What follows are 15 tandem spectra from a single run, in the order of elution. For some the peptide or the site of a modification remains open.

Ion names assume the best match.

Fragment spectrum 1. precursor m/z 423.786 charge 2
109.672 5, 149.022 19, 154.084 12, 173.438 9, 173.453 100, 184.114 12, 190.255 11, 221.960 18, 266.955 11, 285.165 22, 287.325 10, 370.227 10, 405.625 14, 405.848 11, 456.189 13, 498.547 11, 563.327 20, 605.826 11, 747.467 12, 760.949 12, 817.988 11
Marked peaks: no ion series assigned
Proposed peptide: no peptide assigned

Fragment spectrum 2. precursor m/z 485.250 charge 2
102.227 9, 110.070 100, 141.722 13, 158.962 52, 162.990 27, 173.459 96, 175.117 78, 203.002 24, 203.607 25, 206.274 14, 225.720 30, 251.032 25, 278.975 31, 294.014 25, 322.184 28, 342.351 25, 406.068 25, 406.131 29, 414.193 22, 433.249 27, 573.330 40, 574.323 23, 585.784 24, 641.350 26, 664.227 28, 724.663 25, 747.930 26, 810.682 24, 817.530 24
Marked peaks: no ion series assigned
Proposed peptide: no reliable match

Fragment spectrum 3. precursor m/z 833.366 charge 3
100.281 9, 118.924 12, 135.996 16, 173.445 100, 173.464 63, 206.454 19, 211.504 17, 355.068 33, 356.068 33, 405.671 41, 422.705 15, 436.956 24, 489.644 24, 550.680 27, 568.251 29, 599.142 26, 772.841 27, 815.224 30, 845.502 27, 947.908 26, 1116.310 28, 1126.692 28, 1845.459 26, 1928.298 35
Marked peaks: no ion series assigned
Proposed peptide: unassigned

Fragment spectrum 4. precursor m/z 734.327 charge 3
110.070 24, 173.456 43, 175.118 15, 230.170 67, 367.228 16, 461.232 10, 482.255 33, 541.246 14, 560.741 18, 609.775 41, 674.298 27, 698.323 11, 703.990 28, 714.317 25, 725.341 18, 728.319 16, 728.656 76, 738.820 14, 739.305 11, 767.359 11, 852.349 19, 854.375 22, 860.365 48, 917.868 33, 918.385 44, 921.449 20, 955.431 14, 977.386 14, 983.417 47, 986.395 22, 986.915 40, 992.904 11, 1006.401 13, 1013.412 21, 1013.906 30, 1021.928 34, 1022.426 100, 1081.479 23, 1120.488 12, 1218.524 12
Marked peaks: no ion series assigned
Proposed peptide: unassigned

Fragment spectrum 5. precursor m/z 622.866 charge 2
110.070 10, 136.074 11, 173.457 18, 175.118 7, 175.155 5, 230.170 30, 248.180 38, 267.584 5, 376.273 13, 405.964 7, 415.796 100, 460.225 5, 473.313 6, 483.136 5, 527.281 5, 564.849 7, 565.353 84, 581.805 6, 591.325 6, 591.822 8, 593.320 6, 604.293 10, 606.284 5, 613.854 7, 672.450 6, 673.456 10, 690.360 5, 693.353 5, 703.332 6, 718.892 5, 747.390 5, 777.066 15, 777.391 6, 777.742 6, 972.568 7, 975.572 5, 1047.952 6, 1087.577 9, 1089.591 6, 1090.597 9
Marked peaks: no ion series assigned
Proposed peptide: not identified

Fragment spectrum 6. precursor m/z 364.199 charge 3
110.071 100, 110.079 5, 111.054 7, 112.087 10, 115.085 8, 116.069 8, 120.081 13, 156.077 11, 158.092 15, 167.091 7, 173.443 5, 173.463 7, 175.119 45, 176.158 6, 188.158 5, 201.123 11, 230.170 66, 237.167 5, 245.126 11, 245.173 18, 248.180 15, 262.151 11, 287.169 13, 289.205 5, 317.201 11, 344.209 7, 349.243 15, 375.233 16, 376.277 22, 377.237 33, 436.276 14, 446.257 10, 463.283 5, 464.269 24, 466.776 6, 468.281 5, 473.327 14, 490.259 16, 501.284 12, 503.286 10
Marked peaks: y1 175.119 | y2 262.151 | y3 375.233 | y4 490.259 | b1 377.237 | b2 464.269 | y1-NH3 158.092 | y2-NH3 245.126 | b2-H2O 446.257 | a1 349.243 | a2 436.276 | int IS 201.123 | imm(H) 110.071 | imm(R-NH3) 112.087 | imm(F) 120.081 | tag ion 230.170
Proposed peptide: [TMT6plex]-FSHDISR
How sure: fairly confident, 90%
Explained intensity: 65%

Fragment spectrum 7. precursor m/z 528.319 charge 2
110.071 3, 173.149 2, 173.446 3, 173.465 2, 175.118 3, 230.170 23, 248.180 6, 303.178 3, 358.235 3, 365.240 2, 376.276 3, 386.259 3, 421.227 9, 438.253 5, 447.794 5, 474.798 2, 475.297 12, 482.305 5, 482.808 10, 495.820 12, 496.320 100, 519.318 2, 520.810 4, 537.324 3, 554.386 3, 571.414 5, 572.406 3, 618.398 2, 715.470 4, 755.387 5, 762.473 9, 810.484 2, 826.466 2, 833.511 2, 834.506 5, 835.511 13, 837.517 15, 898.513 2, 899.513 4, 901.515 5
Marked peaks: no ion series assigned
Proposed peptide: unidentified

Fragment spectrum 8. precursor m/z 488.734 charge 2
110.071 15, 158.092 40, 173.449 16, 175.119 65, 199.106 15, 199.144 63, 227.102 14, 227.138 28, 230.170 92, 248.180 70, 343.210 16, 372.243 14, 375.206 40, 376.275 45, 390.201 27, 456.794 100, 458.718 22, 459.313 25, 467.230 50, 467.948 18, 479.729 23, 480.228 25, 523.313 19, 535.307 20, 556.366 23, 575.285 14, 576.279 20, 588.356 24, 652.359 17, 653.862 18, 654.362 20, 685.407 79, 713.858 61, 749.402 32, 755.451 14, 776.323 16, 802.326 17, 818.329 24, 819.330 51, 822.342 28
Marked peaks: no ion series assigned
Proposed peptide: unknown

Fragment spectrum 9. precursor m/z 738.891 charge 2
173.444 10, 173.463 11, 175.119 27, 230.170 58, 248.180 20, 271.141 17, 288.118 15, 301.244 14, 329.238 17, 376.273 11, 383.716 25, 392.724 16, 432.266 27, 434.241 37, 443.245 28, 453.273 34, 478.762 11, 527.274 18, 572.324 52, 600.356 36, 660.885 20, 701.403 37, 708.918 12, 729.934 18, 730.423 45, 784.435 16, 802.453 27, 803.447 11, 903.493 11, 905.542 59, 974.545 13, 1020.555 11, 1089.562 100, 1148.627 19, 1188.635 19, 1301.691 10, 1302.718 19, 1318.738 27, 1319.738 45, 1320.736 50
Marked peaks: b2 432.266 | b4 600.356 | b5 701.403 | b6 802.453 | b7 903.493 | b8 974.545 | b9 1089.562 | b10 1188.635 | y3-H2O 271.141 | b6-H2O 784.435 | int TAD 288.118 | tag ion 230.170
Proposed peptide: [TMT6plex]-TTPATTTADVQAA
How sure: fairly confident, 95%
Explained intensity: 36%

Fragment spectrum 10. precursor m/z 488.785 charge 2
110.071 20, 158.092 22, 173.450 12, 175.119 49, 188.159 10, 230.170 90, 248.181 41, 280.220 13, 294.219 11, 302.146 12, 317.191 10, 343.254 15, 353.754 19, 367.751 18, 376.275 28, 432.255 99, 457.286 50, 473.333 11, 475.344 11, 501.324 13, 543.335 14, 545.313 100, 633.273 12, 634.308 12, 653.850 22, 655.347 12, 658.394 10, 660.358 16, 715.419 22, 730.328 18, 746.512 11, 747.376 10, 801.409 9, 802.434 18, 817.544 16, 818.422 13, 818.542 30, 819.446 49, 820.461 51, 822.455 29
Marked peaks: y1 175.119 | y4 432.255 | y6 634.308 | b1 343.254 | b3 545.313 | b4 658.394 | b5 715.419 | y1-NH3 158.092 | y3-NH3 302.146 | tag ion 230.170
Proposed peptide: [TMT6plex]-LSDIGSR
How sure: tentative, 60%
Lower-ranked matches: something unlisted [tentative, 40%]

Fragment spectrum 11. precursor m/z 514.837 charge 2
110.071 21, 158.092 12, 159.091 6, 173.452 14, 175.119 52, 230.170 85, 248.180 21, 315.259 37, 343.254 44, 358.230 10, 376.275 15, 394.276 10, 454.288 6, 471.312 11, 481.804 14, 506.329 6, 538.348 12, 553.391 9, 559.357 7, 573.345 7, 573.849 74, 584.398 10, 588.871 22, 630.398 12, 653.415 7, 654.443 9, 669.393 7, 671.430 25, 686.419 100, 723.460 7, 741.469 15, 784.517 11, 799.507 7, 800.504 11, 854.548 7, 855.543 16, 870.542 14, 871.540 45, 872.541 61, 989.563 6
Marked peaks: y1 175.119 | y6 686.419 | b1 343.254 | b3 553.391 | b4 654.443 | b5 741.469 | b6 854.548 | y1-NH3 158.092 | y6-NH3 669.393 | b5-H2O 723.460 | a1 315.259 | tag ion 230.170
Proposed peptide: [TMT6plex]-IPITSLR
How sure: doubtful, 35%
Lower-ranked matches: [TMT6plex]-IPLTSLR [doubtful, 35%]; something unlisted [doubtful, 30%]
The I/L forms fit the peaks equally well.

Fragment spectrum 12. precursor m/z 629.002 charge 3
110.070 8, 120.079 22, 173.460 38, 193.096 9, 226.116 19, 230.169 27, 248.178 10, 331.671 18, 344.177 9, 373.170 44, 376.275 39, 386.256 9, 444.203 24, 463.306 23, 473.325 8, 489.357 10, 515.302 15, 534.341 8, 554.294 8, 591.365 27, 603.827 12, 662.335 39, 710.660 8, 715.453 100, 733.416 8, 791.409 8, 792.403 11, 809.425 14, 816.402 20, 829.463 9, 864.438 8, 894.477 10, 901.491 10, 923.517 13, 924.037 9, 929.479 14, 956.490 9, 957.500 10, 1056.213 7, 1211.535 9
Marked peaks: no ion series assigned
Proposed peptide: no confident match

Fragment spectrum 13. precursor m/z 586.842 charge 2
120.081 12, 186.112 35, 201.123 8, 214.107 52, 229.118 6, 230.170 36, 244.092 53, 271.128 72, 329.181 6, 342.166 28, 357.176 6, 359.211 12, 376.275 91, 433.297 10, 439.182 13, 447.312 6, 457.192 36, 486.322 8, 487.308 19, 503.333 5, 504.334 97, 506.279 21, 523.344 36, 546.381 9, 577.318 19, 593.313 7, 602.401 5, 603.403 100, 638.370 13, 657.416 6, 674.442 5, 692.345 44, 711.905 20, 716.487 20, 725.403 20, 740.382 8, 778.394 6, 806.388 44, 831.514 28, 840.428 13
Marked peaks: y1 376.275 | y2 433.297 | y4 603.403 | y5 716.487 | y6 831.514 | b3 342.166 | b4 457.192 | b7 740.382 | b4-H2O 439.182 | tag ion 230.170
Proposed peptide: [Acetyl]-ADIDIAVGK[TMT6plex]
How sure: doubtful, 30%
Lower-ranked matches: [Acetyl]-ADIDIVAGK[TMT6plex] [doubtful, 25%]; something unlisted [tentative, 45%]
The peaks leave doubt about the order of one residue pair.

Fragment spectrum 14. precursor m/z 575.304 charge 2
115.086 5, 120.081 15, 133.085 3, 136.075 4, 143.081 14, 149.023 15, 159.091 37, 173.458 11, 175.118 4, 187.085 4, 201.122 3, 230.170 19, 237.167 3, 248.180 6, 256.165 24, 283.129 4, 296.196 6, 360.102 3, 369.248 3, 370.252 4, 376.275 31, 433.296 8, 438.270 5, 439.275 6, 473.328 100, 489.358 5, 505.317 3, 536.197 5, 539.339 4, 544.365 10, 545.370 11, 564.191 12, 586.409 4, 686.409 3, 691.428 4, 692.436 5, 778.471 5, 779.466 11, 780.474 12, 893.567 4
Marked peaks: no ion series assigned
Proposed peptide: not identified

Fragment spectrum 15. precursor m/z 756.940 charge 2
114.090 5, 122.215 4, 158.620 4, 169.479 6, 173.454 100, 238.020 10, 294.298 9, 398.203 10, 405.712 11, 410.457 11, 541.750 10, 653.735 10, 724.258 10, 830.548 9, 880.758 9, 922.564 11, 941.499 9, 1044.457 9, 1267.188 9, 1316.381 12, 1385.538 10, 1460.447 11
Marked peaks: no ion series assigned
Proposed peptide: no peptide assigned

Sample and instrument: Sample from Arabidopsis thaliana. Experimental condition: material: seedling. Protein digestion was performed with trypsin. Spectra from Q Exactive, fragmentation method HCD.